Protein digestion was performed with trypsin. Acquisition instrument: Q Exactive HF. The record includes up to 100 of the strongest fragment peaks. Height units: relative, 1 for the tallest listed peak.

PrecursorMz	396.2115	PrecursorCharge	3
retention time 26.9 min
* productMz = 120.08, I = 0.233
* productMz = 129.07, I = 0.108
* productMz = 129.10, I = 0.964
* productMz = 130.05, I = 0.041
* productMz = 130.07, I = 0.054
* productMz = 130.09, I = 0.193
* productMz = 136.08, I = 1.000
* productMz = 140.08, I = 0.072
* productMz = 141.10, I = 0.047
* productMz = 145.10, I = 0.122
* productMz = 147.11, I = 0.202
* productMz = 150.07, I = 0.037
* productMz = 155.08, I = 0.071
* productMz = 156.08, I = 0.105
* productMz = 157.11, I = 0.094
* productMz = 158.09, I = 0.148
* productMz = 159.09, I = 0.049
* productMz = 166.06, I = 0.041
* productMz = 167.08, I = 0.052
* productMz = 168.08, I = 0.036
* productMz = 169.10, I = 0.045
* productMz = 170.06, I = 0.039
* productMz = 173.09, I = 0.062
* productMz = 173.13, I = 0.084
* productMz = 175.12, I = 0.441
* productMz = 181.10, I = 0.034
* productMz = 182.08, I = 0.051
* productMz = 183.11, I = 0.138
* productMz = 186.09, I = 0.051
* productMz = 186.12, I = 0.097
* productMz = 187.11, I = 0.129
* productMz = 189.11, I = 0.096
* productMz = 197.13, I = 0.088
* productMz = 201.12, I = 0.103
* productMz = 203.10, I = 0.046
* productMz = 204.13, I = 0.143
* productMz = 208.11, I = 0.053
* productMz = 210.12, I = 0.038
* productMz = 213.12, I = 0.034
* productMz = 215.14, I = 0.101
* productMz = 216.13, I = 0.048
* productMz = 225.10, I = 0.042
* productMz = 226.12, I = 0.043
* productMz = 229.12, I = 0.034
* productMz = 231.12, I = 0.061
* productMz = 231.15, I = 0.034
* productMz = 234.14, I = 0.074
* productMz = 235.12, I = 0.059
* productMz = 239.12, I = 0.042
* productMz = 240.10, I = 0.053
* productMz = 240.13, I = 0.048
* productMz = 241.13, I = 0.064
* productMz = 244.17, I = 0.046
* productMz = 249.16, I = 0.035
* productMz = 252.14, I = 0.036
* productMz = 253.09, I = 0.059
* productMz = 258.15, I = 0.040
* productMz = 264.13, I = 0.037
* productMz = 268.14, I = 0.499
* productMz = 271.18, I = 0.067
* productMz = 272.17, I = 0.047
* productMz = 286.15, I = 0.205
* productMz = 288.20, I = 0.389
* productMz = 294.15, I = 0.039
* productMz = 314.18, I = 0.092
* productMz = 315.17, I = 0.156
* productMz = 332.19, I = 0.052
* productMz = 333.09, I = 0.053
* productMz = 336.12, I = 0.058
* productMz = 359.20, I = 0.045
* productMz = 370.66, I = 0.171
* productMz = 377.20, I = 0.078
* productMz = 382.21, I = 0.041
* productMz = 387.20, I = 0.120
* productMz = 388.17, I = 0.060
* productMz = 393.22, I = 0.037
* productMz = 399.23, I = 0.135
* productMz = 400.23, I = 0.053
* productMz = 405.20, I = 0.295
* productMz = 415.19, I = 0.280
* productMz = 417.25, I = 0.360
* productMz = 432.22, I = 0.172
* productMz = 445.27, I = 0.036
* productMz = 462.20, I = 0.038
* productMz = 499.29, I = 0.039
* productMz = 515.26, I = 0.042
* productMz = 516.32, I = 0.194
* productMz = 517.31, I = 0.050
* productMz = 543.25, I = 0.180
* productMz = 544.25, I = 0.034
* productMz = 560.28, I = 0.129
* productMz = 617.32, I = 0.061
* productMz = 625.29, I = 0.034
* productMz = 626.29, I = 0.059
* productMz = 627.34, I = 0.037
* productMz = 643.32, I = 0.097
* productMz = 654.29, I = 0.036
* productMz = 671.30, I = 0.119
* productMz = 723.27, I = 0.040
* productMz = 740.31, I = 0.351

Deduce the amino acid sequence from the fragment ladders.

The precursor m/z of 396.2115 at charge 3+ translates to a neutral mass of 1185.613 Da.

y ions in order from the C-terminus, measured from water plus a proton (19.018):
y1 175.12: +156.10 = R
y2 288.20: +113.08 = L/I
y3 417.25: +129.05 = E
y4 516.32: +99.07 = V
From the end of the y ladder to the whole peptide (MH+): 670.30 = a stretch of undetermined residues

b ions, from the N-terminus, starting at a proton (1.007):
b2 286.15: +285.14 = a gap consistent with E + R, or V + W
b3 415.19: +129.04 = E
b4 543.25: +128.06 = Q
b5 671.30: +128.05 = Q

Sequence with mass gaps: <gap 285.14>EQQVELR. Mass does not tell L from I, so L stands for either.

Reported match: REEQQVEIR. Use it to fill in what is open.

RE weighs 285.144, for the gap of 285.14.
Whole peptide: calculated 1185.610 Da, measured 1185.613.

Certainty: 0.99
Peak labels: 157.11 -> y1-H2O; 158.09 -> y1-NH3; 175.12 -> y1; 268.14 -> b2-H2O; 271.18 -> y2-NH3; 286.15 -> b2; 288.20 -> y2; 387.20 -> a3; 399.23 -> y3-H2O; 415.19 -> b3; 417.25 -> y3; 516.32 -> y4; 543.25 -> b4; 627.34 -> y5-NH3; 643.32 -> a5; 654.29 -> b5-NH3; 671.30 -> b5